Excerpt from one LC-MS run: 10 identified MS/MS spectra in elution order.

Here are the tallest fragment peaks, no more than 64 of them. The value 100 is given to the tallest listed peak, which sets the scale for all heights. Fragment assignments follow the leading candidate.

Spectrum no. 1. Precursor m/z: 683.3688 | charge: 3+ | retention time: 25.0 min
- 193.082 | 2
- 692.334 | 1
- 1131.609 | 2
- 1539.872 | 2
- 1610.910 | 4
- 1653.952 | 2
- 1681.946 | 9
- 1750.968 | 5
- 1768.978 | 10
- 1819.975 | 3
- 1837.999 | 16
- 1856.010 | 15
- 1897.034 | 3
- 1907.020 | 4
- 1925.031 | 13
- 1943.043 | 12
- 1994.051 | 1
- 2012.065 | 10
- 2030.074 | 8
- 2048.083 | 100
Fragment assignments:
mz,ion
193.082,y2 +SS
1131.609,y12
692.334,b6
1539.872,b14
1610.910,b15 +A
1681.946,b16 +A
1768.978,b17 +S
1856.010,b18 +S
1943.043,b19 +S
1750.968,b17-H2O
1837.999,b18-H2O
1925.031,b19-H2O
1653.952,a16
2048.083,precursor
Hits:
* FREGTTPKPKRAAVAASSSS, probability 90%
PTMs: none | Calculated monoisotopic mass: 2047.0811 Da | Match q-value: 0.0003 | Neutral mass: 2047.085 Da | Order not fixed by the main ion series: F1-T6, P7-K8, P9-V14

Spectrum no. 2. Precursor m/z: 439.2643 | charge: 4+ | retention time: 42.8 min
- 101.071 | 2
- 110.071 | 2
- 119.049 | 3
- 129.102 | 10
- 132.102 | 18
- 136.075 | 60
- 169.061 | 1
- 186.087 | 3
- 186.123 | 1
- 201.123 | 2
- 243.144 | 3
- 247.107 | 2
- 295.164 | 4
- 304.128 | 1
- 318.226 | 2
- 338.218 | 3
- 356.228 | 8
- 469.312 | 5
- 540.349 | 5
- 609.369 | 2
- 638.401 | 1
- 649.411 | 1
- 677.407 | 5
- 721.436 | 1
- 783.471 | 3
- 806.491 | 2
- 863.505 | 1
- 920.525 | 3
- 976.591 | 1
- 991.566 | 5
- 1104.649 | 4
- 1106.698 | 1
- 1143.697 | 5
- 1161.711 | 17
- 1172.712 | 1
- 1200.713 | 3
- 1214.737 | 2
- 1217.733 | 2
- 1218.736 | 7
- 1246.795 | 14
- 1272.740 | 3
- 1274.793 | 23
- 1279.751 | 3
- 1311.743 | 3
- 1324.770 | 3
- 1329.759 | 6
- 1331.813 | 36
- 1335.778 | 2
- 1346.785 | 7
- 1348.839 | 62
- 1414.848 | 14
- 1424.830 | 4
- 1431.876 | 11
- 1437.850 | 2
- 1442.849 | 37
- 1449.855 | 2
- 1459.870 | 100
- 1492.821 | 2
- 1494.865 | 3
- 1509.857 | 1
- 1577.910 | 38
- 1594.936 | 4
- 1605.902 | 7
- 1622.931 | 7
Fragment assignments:
mz,ion
132.102,y1 +L
295.164,y2 +Y
243.144,b3 +GGK
356.228,b4 +L
469.312,b5 +I
540.349,b6 +A
677.407,b7 +H
1161.711,b11
1274.793,b12 +I
1331.813,b13 +G
1459.870,b14 +Q
1622.931,b15 +Y
1494.865,y13-NH3
338.218,b4-H2O
1143.697,b11-H2O
1442.849,b14-NH3
721.436,b14-H2O(2+)
1605.902,b15-NH3
649.411,a7
1246.795,a12
1431.876,a14
1594.936,a15
186.087,int GQ
186.123,int GK
101.071,immonium Q
110.071,immonium H
136.075,immonium Y
Hits:
* GGKLIAHKKLDIGQYL, probability 99%
PTMs: none | Calculated monoisotopic mass: 1753.0250 Da | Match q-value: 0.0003 | Source protein: FAT atypical cadherin 1 (FAT1, A0A3Q1M5W5) | Organism: Bos taurus | Neutral mass: 1753.028 Da | Order not fixed by the main ion series: G1-K3, K8-D11

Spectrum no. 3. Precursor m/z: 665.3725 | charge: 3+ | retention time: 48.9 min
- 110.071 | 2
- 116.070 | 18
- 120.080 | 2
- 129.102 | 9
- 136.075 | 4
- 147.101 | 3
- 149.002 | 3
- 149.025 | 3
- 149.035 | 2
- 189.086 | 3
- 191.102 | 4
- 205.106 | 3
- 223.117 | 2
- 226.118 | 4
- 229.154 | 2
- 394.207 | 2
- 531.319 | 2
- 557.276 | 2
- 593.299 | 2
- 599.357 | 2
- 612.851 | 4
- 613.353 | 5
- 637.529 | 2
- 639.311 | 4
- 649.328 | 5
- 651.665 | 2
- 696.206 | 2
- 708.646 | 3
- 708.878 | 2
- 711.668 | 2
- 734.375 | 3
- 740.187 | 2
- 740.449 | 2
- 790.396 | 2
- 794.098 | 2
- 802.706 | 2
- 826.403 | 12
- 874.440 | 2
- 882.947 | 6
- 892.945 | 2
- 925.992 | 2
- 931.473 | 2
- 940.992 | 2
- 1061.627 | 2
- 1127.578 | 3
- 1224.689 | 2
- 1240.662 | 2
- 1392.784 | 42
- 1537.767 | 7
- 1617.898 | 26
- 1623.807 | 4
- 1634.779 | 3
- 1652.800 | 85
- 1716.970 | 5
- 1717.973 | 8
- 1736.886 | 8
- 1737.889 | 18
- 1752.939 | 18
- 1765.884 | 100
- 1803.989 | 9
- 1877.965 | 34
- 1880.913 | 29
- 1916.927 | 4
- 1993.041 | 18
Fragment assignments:
mz,ion
191.102,y2 +TA
1737.889,y16
129.102,b2(2+) +KK
1061.627,b9
531.319,b9(2+)
1224.689,b10 +Y
612.851,b10(2+)
1392.784,b12 +PA
1617.898,b14 +PQ
1716.970,b15 +V
1803.989,b16 +S
394.207,int PAPQ
120.080,immonium F
136.075,immonium Y
613.353,b10(2+) iso1
1717.973,b15 iso1
Hits:
* KKSKLEFSIYPAPQVSTA, probability 90%
PTMs: none | Calculated monoisotopic mass: 1993.0884 Da | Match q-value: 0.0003 | Neutral mass: 1993.096 Da | Order not fixed by the main ion series: S3-I9, P11-A12, P13-Q14, T17-A18

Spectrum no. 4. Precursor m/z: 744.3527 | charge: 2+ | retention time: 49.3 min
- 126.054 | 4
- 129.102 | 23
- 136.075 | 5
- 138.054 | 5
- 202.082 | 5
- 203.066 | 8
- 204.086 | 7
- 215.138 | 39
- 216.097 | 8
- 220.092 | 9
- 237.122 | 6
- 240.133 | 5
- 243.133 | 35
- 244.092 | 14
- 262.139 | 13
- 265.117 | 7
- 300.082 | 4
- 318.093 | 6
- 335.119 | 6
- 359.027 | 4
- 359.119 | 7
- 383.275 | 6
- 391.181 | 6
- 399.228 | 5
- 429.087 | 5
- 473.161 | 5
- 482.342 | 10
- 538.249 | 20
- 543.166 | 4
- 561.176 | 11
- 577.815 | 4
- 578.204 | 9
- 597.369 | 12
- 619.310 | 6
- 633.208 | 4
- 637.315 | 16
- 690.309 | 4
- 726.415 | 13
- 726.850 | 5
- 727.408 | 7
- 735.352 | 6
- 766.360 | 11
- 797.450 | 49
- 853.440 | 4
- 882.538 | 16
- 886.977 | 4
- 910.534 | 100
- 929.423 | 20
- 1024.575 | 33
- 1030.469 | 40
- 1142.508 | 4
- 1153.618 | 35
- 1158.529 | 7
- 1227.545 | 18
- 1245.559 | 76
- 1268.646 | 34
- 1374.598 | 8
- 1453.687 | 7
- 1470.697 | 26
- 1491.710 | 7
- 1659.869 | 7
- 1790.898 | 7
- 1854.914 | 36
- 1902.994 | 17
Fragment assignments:
mz,ion
262.139,y2 +KD
391.181,y3 +E
538.249,y4 +F
637.315,y5 +V
766.360,y6 +E
929.423,y7 +Y
1030.469,y8 +T
1158.529,y9 +Q
1245.559,y10 +S
1374.598,y11 +E
243.133,b2 +LE
619.310,y5-H2O
1227.545,y10-H2O
215.138,a2
136.075,immonium Y
Hits:
* LESQTYEVFEKD, probability 99%
PTMs: none | Calculated monoisotopic mass: 1486.6828 Da | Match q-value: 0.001 | Source protein: Protein arginine N-methyltransferase 5 (PRMT5, A7YW45) | Organism: Bos taurus | Neutral mass: 1486.691 Da | Order not fixed by the main ion series: K11-D12
Probably co-isolated: RLIVDEAINEDNS [z=2] - y2 220.092, y3 335.119, b3 383.275, b4 482.342, y5 578.204, b5 597.369, b6 726.415, b7 797.450, b8 910.534, b9 1024.575, b10 1153.618, b11 1268.646

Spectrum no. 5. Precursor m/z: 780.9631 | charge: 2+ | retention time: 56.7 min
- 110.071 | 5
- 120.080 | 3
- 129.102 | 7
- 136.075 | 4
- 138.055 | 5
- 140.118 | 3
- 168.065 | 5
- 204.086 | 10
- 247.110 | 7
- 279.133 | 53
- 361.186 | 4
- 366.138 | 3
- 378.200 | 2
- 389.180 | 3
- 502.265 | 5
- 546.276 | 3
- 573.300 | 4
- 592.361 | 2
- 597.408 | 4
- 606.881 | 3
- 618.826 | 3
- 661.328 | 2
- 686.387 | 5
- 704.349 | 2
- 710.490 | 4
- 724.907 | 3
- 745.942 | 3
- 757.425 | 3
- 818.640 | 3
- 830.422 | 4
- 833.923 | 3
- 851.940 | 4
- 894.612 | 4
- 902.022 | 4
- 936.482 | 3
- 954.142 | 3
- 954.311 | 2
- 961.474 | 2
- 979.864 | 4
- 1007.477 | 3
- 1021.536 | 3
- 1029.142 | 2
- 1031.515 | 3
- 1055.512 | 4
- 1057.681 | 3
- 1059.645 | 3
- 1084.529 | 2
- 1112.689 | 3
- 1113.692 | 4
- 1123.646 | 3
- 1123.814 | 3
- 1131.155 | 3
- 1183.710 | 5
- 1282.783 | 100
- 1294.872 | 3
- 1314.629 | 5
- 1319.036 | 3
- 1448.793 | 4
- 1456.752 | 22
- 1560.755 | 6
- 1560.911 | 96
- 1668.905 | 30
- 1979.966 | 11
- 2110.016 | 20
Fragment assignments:
mz,ion
279.133,y2 +PY
378.200,y3 +V
1059.645,y10
389.180,b4
502.265,b5 +L
573.300,b6 +A
686.387,b7 +I
757.425,b8 +A
1112.689,b11 +KKV
1183.710,b12 +A
592.361,b12(2+)
1282.783,b13 +V
361.186,a4
1560.911,precursor
136.075,immonium Y
Hits:
* APGYLAIAKKVAVPY, probability 99%
PTMs: none | Calculated monoisotopic mass: 1559.9076 Da | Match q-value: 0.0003 | Source protein: Carboxypeptidase E (CPE, P04836) | Organism: Bos taurus | Neutral mass: 1559.912 Da | Order not fixed by the main ion series: A1-Y4, K9-V11, P14-Y15

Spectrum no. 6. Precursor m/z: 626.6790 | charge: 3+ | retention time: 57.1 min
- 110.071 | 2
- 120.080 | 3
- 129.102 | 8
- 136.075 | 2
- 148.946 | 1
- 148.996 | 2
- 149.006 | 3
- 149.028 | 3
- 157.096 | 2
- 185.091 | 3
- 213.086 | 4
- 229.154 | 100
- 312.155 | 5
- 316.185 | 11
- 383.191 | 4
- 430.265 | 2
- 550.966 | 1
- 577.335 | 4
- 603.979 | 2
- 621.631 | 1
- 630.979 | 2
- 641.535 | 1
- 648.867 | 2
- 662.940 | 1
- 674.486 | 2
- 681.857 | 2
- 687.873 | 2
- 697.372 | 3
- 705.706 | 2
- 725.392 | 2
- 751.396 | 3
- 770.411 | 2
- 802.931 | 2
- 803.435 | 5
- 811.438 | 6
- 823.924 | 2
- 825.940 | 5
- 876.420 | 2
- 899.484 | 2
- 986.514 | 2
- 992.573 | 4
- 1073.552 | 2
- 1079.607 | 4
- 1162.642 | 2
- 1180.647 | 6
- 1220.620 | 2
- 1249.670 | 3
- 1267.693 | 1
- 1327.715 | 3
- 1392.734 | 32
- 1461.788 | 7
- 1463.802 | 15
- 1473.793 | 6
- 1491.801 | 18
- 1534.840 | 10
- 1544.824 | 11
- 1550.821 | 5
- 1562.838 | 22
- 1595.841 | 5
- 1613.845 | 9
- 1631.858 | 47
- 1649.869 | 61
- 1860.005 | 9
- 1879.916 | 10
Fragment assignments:
mz,ion
229.154,y2 +PL
316.185,y3 +S
430.265,b4
577.335,b5 +F
751.396,b7 +SS
992.573,b9 +KL
1079.607,b10 +S
1180.647,b11 +T
1392.734,b13 +PD
1491.801,b14 +V
1562.838,b15 +A
1649.869,b16 +S
1162.642,b11-H2O
1473.793,b14-H2O
1544.824,b15-H2O
1631.858,b16-H2O
1463.802,a14
1534.840,a15
157.096,int SP-CO
185.091,int SP
213.086,int PD
312.155,int PDV
383.191,int PDVA
120.080,immonium F
Hits:
* KTSLFSSKLSTPDVASPL, probability 99%
PTMs: none | Calculated monoisotopic mass: 1877.0146 Da | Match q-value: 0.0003 | Source protein: Nucleoporin NDC1 (NDC1, A0A3Q1M337) | Organism: Bos taurus | Neutral mass: 1877.015 Da | Order not fixed by the main ion series: K1-L4, K8-L9, P12-D13, P17-L18

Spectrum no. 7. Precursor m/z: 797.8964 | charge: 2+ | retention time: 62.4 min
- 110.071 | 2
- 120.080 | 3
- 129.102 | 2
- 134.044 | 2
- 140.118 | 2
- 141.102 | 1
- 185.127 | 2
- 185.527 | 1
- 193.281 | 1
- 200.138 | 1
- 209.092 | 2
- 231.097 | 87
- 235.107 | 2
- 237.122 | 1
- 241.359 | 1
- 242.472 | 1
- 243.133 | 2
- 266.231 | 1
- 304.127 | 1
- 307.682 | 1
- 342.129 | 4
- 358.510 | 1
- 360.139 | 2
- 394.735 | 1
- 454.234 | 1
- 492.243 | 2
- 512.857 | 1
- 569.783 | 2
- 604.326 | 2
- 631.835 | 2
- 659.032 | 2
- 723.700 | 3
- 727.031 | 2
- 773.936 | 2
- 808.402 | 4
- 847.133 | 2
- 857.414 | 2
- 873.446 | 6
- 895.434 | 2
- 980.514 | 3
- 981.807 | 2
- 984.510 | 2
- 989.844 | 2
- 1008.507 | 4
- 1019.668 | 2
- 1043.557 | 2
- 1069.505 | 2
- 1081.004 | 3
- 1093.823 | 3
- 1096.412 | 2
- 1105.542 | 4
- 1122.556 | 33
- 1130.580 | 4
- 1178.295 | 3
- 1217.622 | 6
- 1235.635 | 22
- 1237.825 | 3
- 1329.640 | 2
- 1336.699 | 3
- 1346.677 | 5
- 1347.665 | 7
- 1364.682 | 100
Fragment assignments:
mz,ion
134.044,y1 +D
231.097,y2 +P
360.139,y3 +E
235.107,b2 +FS
492.243,b5 +SGL
808.402,b8 +KGM
895.434,b9 +S
1008.507,b10 +L
1122.556,b11 +N
1235.635,b12 +L
1364.682,b13 +E
342.129,y3-H2O
304.127,b3-H2O
1217.622,b12-H2O
1346.677,b13-H2O
1347.665,b13-NH3
980.514,a10
243.133,int LE
120.080,immonium F
Hits:
* FSSGLKGMSLNLEPD, probability 99%
PTMs: none | Calculated monoisotopic mass: 1593.7709 Da | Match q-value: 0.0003 | Source protein: ATP synthase F(1) complex subunit alpha, mitochondrial (ATP5F1A, P19483) | Organism: Bos taurus | Neutral mass: 1593.778 Da | Order not fixed by the main ion series: F1-S2, S3-L5, K6-M8

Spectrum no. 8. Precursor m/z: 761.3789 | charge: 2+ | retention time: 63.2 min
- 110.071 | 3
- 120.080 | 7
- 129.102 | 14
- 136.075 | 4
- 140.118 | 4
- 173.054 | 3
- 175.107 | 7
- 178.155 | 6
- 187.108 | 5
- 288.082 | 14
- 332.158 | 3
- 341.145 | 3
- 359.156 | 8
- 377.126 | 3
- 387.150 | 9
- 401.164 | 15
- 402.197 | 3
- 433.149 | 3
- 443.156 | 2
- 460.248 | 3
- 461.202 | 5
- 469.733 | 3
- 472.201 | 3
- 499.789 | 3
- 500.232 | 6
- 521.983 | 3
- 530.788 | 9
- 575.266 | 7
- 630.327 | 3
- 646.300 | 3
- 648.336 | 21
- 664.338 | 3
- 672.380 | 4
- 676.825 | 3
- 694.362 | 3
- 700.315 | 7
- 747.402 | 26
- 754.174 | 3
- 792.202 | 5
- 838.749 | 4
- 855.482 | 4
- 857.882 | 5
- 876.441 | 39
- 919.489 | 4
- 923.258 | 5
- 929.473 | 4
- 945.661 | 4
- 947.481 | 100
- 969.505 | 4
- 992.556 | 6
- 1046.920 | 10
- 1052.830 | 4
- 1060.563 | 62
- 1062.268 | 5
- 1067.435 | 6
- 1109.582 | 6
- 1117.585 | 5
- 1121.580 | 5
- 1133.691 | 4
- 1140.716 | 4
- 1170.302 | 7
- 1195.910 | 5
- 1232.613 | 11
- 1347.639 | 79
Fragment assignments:
mz,ion
175.107,y2 +VG
575.266,y6
646.300,y7 +A
402.197,b4
648.336,b6 +FV
747.402,b7 +V
876.441,b8 +E
947.481,b9 +A
1060.563,b10 +I
530.788,b10(2+)
1117.585,b11 +G
1232.613,b12 +D
1347.639,b13 +D
387.150,y4-H2O
630.327,b6-H2O
929.473,b9-H2O
919.489,a9
173.054,int GD
288.082,int GDD
401.164,int IGDD
120.080,immonium F
Hits:
* KSADFVVEAIGDDVG, probability 99%
PTMs: none | Calculated monoisotopic mass: 1520.7359 Da | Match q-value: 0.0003 | Source protein: Filamin A (FLNA, F1N169) | Organism: Bos taurus | Neutral mass: 1520.743 Da | Order not fixed by the main ion series: K1-D4, F5-V6, V14-G15

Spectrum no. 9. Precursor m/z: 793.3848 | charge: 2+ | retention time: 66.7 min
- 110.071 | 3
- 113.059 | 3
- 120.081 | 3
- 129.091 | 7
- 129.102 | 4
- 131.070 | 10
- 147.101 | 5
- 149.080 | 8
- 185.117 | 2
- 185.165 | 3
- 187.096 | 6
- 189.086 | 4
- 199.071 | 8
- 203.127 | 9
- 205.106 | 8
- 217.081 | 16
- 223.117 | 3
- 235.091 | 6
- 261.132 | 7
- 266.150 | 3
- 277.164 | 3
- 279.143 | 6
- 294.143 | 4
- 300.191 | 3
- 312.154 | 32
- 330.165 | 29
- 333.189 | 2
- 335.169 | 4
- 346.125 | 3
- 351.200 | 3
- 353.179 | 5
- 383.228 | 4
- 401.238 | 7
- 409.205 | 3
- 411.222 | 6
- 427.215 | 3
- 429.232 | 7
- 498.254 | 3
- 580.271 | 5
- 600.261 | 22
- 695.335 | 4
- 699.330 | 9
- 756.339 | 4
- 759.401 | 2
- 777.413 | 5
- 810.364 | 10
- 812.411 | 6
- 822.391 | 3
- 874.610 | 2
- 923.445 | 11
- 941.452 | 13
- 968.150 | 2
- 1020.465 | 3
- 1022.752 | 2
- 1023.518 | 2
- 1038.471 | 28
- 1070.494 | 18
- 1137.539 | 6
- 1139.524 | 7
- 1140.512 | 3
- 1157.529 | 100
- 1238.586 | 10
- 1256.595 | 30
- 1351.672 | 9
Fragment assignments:
mz,ion
235.091,y2 +DT
600.261,y5 +HDL
699.330,y6 +V
812.411,y7 +I
941.452,y8 +E
1070.494,y9 +E
1157.529,y10 +S
1256.595,y11 +V
217.081,b2 +ES
330.165,b3 +L
429.232,b4 +V
1238.586,b11
1351.672,b12 +L
923.445,y8-H2O
1139.524,y10-H2O
199.071,b2-H2O
312.154,b3-H2O
411.222,b4-H2O
498.254,b5-H2O
756.339,b7-H2O
189.086,a2
401.238,a4
300.191,int SLV
346.125,int SEE
110.071,immonium H
Hits:
* ESLVSEEIVHDLDT, probability 99%
PTMs: none | Calculated monoisotopic mass: 1584.7519 Da | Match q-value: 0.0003 | Source protein: Calsyntenin-1 (CLSTN1, F1MD95) | Organism: Bos taurus | Neutral mass: 1584.755 Da | Order not fixed by the main ion series: E1-S2, H10-D11, D13-T14

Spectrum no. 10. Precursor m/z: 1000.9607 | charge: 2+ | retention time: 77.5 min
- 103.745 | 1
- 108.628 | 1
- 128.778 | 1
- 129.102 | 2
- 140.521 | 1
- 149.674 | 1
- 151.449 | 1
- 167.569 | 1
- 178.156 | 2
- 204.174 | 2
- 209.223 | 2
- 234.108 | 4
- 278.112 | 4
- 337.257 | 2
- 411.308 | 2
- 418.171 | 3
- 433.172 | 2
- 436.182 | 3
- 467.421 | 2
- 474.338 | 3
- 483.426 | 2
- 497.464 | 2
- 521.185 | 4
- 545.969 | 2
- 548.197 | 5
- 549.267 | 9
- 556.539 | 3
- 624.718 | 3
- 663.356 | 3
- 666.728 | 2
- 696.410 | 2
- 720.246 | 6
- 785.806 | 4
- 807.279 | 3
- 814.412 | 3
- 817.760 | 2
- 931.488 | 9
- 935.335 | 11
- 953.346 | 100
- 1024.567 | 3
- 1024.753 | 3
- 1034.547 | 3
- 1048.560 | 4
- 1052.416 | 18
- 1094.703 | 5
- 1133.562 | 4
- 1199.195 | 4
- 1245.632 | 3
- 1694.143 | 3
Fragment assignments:
mz,ion
234.108,y2 +SQ
521.185,y5 +DGD
953.346,y9
1052.416,y10 +V
278.112,b2 +NY
436.182,b4 +SA
549.267,b5 +L
1048.560,b10
935.335,y9-H2O
418.171,b4-H2O
931.488,b9-H2O
433.172,int PGDY
548.197,int PGDYD
Hits:
* NYSALITSVVPGDYDGDSQ, probability 90%
PTMs: none | Calculated monoisotopic mass: 1999.9011 Da | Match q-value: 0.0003 | Source protein: Integrin alpha FG-GAP repeat containing 1 (ITFG1, Q2TBX9) | Organism: Bos taurus | Neutral mass: 1999.907 Da | Order not fixed by the main ion series: N1-Y2, S3-A4, I6-V9, P11-Y14, D15-D17, S18-Q19

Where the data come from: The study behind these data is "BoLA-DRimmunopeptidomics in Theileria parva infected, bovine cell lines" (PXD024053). This sample is of Bos taurus origin. Cell lysis, BoLA-I depletion then BoLA-DR immunoaffinity capture (ILA-21), acid elution, RP-HPLC fractionation with odd/even pooling; nanoLC-MS/MS on PepMap C18, HCD top20 on Orbitrap Fusion Lumos or Q Exactive HF-X. Digestion: none; peptides measured without protease treatment.